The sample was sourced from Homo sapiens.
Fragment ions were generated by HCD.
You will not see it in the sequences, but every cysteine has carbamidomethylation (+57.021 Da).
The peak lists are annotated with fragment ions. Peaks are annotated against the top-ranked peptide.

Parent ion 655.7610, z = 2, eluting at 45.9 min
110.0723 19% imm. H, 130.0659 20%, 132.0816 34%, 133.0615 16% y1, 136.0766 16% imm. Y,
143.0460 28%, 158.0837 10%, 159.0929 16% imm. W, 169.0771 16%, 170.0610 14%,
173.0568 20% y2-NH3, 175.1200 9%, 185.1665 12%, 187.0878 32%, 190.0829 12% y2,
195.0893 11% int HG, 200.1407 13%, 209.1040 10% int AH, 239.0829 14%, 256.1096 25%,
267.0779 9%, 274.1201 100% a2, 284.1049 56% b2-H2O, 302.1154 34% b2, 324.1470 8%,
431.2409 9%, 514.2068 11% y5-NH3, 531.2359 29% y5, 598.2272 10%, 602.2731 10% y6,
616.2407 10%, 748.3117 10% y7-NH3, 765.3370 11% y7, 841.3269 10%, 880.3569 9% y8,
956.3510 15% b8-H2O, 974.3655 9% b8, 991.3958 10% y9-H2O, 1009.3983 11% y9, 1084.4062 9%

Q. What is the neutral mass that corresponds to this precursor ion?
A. Applying (m/z − 1.00728) × 2 yields 1309.507 Da.

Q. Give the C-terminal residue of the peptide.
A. Asparagine (N).

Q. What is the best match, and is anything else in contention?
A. DWEDYAHGFGN [99%]

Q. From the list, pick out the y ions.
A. y1, y2, y5, y6, y7, y8 and y9.

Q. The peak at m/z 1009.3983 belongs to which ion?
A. m/z 1009.3983 = y9; the last 9 residues (EDYAHGFGN), charge 1+.

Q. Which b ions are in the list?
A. b2 and b8.